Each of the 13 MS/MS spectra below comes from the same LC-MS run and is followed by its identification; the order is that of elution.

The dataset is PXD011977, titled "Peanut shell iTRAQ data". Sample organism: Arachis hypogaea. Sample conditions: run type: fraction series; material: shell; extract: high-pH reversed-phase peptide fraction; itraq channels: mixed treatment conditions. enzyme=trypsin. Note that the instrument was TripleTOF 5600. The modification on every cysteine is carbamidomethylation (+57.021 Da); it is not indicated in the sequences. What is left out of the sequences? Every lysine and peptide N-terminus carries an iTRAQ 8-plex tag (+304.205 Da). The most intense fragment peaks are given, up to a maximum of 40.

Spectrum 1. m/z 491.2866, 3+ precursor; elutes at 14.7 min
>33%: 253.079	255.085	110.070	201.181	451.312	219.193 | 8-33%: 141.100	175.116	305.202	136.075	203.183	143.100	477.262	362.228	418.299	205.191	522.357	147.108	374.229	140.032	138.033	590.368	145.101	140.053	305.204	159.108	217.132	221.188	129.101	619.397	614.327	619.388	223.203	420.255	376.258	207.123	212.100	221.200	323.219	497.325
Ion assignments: 451.312: y1 +K, 362.228: b1 +G, 477.262: b2 +D, 614.327: b3 +H, 110.070: imm. H
Peptide: GDHFFIK
Estimated confidence: high, 95%
Other contenders: n/a

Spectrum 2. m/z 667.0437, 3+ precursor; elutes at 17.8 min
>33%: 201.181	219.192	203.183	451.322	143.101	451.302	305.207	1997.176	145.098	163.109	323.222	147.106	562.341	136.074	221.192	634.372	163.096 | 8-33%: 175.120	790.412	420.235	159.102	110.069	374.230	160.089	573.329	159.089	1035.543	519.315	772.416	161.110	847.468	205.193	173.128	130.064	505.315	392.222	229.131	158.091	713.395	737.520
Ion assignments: 451.322: y1 +K, 634.372: b3 +SLE, 1035.543: b7, 562.341: y2-NH3, 790.412: b5-H2O
Peptide: SLESSLNTGNLQK
Estimated confidence: high, 90%
Other contenders: n/a

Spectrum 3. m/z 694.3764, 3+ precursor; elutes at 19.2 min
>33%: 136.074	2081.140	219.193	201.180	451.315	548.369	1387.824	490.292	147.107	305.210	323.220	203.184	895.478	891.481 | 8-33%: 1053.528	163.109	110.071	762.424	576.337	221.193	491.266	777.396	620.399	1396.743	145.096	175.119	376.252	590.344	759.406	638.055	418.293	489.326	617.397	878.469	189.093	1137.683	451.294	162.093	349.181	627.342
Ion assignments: 451.315: y1 +K, 548.369: y2 +P, 576.337: b3 +GVD, 777.396: b5 +NS, 759.406: b5-H2O, 136.074: imm. Y, 305.210: whole tag
Peptide: GVDNSIYYM[+15.9949]VAPK
Estimated confidence: high, 90%
Other contenders: n/a

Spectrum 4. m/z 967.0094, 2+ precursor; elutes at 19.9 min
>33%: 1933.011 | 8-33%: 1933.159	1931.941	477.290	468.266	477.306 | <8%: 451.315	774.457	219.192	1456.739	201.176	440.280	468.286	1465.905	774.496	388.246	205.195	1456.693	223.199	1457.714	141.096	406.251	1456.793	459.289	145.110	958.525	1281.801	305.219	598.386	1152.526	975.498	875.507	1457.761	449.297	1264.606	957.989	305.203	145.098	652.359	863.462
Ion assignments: 451.315: y1 +K, 598.386: y2 +F, 1456.739: y9, 477.290: b2 +TA, 1264.606: b8, 459.289: b2-H2O, 449.297: a2, 957.989: p-H2O^2+, 1933.011: p
Peptide: TAPQCLCEAFK
Estimated confidence: high, 90%
Other contenders: n/a

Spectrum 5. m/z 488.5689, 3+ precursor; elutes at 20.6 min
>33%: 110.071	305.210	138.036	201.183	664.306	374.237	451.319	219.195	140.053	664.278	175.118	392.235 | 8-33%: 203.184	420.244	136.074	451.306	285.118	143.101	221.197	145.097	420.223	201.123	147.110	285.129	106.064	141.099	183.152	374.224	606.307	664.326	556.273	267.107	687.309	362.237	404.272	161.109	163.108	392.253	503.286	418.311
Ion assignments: 285.118: y2 +HE, 556.273: y5 +GTL, 687.309: y6 +M, 664.306: b3 +DED, 267.107: y2-H2O, 110.071: imm. H, 305.210: whole tag
Peptide: DEDIMGTLHE
Estimated confidence: very high, 99%
Other contenders: n/a
From protein: Protein groES (Ahy_A02g007804, A0A445EDG5)

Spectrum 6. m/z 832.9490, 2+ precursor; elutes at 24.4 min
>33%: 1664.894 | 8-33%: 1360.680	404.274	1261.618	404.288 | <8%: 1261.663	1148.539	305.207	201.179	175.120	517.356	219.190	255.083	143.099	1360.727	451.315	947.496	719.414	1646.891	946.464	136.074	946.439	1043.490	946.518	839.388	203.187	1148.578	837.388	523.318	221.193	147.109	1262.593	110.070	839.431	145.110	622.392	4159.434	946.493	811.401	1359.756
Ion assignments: 175.120: y1 +R, 946.464: y9, 1148.539: y11 +SD, 1261.618: y12 +I, 404.288: b1 +V, 517.356: b2 +I, 719.414: b4 +SD, 1043.490: y10-H2O, 1664.894: p
Peptide: VISDGMLQAAAER
Estimated confidence: high, 90%
Other contenders: n/a

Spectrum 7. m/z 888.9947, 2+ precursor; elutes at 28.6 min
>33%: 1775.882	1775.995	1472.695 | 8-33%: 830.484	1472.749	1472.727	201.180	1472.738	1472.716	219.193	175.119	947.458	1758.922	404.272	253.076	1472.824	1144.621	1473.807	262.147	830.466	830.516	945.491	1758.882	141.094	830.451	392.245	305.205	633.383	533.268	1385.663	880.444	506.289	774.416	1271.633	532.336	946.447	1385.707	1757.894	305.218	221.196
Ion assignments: 175.119: y1 +R, 774.416: y7, 946.447: y9 +GD, 404.272: b1 +V, 532.336: b2 +Q, 633.383: b3 +T, 1473.807: b12
Peptide: VQTVVGDLATQGER
Estimated confidence: high, 90%
Other contenders: n/a

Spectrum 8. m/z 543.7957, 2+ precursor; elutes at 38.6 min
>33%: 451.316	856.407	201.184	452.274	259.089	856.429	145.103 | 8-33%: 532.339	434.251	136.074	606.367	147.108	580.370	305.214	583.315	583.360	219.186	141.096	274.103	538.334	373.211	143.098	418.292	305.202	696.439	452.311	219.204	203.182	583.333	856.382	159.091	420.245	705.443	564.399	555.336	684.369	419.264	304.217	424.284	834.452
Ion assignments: 452.274: b1 +F, 583.315: b2 +M, 684.369: b3 +T, 856.407: b5 +GD, 424.284: a1, 555.336: a2, 305.214: whole tag
Peptide: FMTGDVL
Estimated confidence: high, 95%
Other contenders: n/a

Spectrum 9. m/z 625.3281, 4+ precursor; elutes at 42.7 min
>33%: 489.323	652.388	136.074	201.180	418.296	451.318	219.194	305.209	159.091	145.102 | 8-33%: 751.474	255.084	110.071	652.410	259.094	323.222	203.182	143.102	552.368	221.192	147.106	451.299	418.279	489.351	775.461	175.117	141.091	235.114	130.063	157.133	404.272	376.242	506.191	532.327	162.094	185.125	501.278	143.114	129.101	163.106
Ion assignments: 451.318: y1 +K, 552.368: y2 +T, 418.296: b1 +L, 652.388: b3 +AY, 751.474: b4 +V, 506.191: internal DFDQ, 136.074: imm. Y
Peptide: LAYVALDFDQEM[+15.9949]ETTK
Estimated confidence: high, 90%
Other contenders: n/a

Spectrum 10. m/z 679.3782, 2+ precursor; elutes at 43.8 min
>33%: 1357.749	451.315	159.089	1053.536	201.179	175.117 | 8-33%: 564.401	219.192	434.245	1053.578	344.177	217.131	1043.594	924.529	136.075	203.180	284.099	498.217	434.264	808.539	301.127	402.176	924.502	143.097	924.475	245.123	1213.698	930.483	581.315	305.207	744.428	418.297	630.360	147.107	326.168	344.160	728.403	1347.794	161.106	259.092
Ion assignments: 175.117: y1 +R, 630.360: y5, 924.502: y7 +FF, 434.245: b1 +E, 581.315: b2 +F, 728.403: b3 +F, 344.177: y2-NH3, 1357.749: p, 159.089: imm. W
Peptide: EFFLGVWR
Estimated confidence: very high, 98%
Other contenders: n/a

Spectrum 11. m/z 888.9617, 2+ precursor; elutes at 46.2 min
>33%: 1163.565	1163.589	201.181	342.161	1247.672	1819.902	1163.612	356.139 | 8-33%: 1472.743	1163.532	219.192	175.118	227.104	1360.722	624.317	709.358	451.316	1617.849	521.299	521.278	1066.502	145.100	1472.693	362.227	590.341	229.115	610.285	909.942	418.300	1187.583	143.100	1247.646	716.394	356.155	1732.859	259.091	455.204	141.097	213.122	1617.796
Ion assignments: 175.118: y1 +R, 1187.583: y10, 362.227: b1 +G, 590.341: b3 +LD
Peptide: GLDMLGYSLNSFR
Estimated confidence: high, 90%
Other contenders: n/a

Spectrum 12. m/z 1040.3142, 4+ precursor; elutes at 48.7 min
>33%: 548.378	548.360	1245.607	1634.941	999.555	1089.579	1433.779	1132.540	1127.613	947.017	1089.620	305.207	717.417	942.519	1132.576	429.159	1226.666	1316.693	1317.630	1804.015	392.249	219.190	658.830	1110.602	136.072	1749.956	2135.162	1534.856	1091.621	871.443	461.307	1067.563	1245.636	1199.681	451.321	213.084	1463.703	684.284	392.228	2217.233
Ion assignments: 942.519: y9, 999.555: y10 +G, 1127.613: y11 +Q, 1226.666: y12 +V, 1634.941: y16, 461.307: b1 +R, 1433.779: b11, 717.417: b11^2+, 1534.856: b12 +T, 1749.956: b14 +QS, 1067.563: b18^2+, 1110.602: y11-NH3
Peptide: RPAILADGTYATQSAALETAMSPPTLVQGPLSSVGNLR
Estimated confidence: high, 90%
Other contenders: n/a

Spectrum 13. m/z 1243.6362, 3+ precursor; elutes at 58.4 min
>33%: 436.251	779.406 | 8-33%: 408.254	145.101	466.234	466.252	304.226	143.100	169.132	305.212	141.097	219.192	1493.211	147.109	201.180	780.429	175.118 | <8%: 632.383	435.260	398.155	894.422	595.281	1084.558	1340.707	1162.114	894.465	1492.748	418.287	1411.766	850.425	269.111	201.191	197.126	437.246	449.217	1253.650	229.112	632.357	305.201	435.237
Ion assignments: 175.118: y1 +R, 466.234: y4 +AGY, 595.281: y5 +E, 779.406: y7 +AI, 894.422: y8 +D, 1253.650: y11 +IFV, 1340.707: y12 +S, 1492.748: y28^2+, 436.251: b1 +M, 632.383: b3 +PV, 449.217: y4-NH3, 408.254: a1, 169.132: internal PV-CO, 197.126: internal PV, 305.212: whole tag
Peptide: MPVLGMGTSVENRPSNETLASIFVDAIEAGYR
Estimated confidence: high, 90%
Other contenders: n/a